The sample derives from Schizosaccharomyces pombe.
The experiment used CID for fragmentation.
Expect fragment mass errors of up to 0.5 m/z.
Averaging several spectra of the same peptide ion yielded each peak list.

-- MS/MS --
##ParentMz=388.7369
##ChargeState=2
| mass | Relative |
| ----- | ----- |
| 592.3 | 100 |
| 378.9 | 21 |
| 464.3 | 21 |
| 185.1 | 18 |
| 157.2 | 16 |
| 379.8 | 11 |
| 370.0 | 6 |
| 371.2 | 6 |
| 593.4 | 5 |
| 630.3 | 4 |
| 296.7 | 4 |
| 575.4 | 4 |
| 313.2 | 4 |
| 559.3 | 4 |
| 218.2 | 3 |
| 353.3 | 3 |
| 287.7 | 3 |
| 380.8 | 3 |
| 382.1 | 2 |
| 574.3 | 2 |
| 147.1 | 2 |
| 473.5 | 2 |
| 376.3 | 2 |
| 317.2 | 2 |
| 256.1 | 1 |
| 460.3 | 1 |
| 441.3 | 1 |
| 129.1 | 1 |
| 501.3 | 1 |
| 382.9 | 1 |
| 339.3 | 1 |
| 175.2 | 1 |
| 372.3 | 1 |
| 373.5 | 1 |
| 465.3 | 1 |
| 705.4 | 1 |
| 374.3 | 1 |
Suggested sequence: ALQFVAK [very high]
Modified residues: none; Molecular formula: C37H61N9O9; Calculated monoisotopic mass: 775.4592 Da; Bond coverage: 5 of 6; Residues whose order the peaks leave open: F4-V5
Peaks accounted for: {"y1": 147.1, "y2": 218.2, "y4": 464.3, "y5": 592.3, "y5^2": 296.7, "y6^2": 353.3, "b2": 185.1, "b3": 313.2, "b5": 559.3, "b6": 630.3, "y5-NH3": 575.4, "a2": 157.2, "y4 13C": 465.3, "y5 13C": 593.4}